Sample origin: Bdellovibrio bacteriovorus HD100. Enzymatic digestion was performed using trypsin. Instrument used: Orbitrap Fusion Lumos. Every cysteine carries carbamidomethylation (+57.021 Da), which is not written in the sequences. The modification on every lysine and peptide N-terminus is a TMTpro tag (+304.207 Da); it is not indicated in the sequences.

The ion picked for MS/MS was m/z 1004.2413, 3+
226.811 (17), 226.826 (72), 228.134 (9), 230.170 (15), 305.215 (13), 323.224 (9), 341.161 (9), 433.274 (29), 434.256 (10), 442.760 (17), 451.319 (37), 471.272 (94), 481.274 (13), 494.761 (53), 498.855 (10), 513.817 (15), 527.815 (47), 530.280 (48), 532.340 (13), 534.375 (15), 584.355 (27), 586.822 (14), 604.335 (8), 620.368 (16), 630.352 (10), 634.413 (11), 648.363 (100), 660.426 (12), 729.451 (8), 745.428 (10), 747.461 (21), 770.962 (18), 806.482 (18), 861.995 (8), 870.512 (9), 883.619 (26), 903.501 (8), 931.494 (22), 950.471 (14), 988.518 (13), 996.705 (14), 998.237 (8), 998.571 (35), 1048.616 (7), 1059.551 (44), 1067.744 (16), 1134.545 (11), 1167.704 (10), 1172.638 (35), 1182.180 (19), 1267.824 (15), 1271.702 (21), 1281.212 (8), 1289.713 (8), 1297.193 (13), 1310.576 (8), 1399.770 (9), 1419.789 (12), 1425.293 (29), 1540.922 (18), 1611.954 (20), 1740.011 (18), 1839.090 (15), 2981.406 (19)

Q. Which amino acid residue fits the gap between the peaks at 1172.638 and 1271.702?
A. The gap amounts to 99.064; the matching residue is valine (V) at residue mass 99.068.

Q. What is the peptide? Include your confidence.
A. QGGTPWGALVQAGSEAEALKK (prob. 99%)

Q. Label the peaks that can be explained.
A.
228.134,internal-VQ
305.215,cleaved tag
341.161,internal-PWG
433.274,b1
451.319,y1
498.855,y3^2
534.375,y4^2
620.368,a4
630.352,b4-H2O
634.413,y6^2
648.363,b4
770.962,y9^2
806.482,y10^2
861.995,y11-NH3^2
870.512,y11^2
883.619,y2
903.501,a6
931.494,b6
988.518,b7
996.705,y3
998.237,precursor-H2O^3
998.571,precursor-NH3^3
1059.551,b8
1067.744,y4
1172.638,b9
1182.180,y17^2
1267.824,y6
1271.702,b10
1281.212,y20-NH3^2
1289.713,y20^2
1399.770,b11
1540.922,y9
1611.954,y10
1740.011,y11
1839.090,y12

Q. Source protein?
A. Carbamoyl phosphate synthase small chain (carA, Q6MPJ7), residues 117 to 137.

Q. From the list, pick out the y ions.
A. y1, y2, y3, y4, y6, y9, y10, y11, y12, y17 and y20.

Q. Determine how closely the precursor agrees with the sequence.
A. A theoretical m/z of 1004.2429 puts the error at -1.6 ppm.

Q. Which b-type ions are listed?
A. b1, b4, b6, b7, b8, b9, b10 and b11.